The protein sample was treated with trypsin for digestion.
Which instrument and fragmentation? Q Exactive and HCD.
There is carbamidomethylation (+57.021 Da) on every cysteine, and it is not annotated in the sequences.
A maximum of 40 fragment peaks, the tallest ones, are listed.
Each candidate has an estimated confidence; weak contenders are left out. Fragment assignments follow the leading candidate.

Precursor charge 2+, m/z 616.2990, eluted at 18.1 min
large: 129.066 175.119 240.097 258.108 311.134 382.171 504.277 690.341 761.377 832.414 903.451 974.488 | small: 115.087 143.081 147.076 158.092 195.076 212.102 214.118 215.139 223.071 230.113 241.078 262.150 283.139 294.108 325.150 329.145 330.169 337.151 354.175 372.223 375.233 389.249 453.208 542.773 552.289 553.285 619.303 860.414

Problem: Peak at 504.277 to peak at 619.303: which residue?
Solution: Observed difference: 115.026. Matching residue: aspartate (D). Residue mass: 115.027.

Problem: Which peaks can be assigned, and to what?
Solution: 175.119 [y1 +R], 262.150 [y2 +S], 375.233 [y3 +L], 504.277 [y4 +E], 619.303 [y5 +D], 690.341 [y6 +A], 761.377 [y7 +A], 832.414 [y8 +A], 903.451 [y9 +A], 974.488 [y10 +A], 258.108 [b2 +EQ], 329.145 [b3 +A], 158.092 [y1-NH3], 542.773 [y11-H2O^2+], 240.097 [b2-H2O], 241.078 [b2-NH3], 311.134 [b3-H2O], 382.171 [b4-H2O], 453.208 [b5-H2O], 230.113 [a2], 115.087 [AA-CO internal], 143.081 [AA internal], 214.118 [AAA internal]

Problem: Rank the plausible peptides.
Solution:
* EQAAAAADELSR (confident)